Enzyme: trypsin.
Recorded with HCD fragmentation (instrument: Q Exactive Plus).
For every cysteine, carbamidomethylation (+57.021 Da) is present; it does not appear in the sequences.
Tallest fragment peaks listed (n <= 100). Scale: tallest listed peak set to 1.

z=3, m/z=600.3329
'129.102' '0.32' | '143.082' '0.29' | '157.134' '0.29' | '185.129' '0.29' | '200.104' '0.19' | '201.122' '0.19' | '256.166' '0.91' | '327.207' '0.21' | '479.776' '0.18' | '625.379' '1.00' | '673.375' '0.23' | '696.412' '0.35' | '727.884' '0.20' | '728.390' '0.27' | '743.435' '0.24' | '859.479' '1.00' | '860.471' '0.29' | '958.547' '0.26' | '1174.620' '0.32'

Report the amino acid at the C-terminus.
R (arginine).

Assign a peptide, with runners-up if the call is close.
AALAQGLSEVYAPKQPR
Confidence in the match: 0.99

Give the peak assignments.
143.08: b2
157.13: AL-CO internal
185.13: AL internal
200.10: AQ internal
201.12: LS internal
256.17: b3
327.21: b4
479.78: y8++
696.41: y6
727.88: y13-H2O++
728.39: y13-NH3++
859.48: y7
958.55: y8
1174.62: b12

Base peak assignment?
mz=859.479; ion=y7; description=the last 7 residues (YAPKQPR), charge 1+

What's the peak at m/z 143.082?
m/z: 143.082 | Ion: b2 | Description: the first 2 residues (AA), charge 1+